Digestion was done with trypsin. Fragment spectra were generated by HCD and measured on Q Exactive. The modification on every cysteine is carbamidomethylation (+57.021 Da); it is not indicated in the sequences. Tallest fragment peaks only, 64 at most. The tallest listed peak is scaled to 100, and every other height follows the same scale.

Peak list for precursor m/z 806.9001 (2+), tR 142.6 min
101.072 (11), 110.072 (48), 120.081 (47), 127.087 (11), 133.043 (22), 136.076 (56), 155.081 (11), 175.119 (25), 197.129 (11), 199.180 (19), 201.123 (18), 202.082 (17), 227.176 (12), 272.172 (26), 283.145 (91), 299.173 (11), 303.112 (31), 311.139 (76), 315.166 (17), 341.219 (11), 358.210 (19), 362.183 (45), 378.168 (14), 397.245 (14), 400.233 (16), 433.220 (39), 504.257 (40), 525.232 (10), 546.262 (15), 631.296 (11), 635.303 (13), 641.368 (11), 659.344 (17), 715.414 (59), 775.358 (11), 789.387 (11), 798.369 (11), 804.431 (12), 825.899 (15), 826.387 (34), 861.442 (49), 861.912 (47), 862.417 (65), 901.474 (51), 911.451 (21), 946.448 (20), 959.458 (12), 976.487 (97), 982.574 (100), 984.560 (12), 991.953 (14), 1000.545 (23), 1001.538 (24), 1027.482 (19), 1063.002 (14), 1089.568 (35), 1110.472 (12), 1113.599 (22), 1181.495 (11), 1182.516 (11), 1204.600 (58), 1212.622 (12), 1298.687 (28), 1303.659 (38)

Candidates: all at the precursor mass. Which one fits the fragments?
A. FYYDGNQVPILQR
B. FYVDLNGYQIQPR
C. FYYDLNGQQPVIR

Candidate B, FYVDLNGYQIQPR.

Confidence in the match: 90%
Peak identities:
m/z 101.072: immonium Q
m/z 120.081: immonium F
m/z 136.076: immonium Y
m/z 175.119: y1
m/z 272.172: y2
m/z 283.145: a2
m/z 311.139: b2
m/z 378.168: YVD internal
m/z 400.233: y3
m/z 525.232: b4
m/z 641.368: y5
m/z 804.431: y6
m/z 861.442: y7